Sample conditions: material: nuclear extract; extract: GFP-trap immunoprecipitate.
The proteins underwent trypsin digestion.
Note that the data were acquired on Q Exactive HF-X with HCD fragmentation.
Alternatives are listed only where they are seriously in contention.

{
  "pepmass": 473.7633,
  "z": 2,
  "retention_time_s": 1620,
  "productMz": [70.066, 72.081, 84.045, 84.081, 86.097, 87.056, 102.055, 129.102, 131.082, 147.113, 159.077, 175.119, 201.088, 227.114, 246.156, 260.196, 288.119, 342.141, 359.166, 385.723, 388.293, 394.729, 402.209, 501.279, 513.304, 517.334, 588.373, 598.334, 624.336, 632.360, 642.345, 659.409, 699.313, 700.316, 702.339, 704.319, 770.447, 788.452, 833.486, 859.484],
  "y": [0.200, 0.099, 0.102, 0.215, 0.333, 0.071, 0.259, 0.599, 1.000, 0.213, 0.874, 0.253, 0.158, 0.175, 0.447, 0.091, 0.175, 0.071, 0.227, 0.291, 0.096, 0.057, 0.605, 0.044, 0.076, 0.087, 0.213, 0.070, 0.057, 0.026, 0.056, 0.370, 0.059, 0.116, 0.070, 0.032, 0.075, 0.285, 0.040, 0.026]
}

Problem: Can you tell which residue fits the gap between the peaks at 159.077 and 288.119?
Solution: A difference of 129.042 is observed; it matches glutamate (E), residue mass 129.043.

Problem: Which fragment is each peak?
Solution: 147.113 y1 +K, 260.196 y2 +L, 388.293 y3 +K, 517.334 y4 +E, 588.373 y5 +A, 659.409 y6 +A, 788.452 y7 +E, 394.729 y7++, 859.484 y8 +A, 159.077 b2 +SA, 288.119 b3 +E, 129.102 y1-H2O, 770.447 y7-H2O, 385.723 y7-H2O++, 131.082 a2, 201.088 int AE, 84.045 imm(E-H2O), 84.081 imm(K-NH3), 86.097 imm(L/I), 102.055 imm(E)

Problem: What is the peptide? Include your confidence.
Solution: {"SAEAAEKLK": "firm, 99%"}

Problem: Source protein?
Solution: DNA replication licensing factor MCM5 (Mcm5, P49718), residues 575 to 583.

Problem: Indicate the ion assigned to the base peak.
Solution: The peak at m/z 131.082 is a2: the first 2 residues (SA), charge 1+, minus CO.

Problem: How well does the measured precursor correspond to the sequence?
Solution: Calculated m/z 473.7638 implies an error of -1.1 ppm.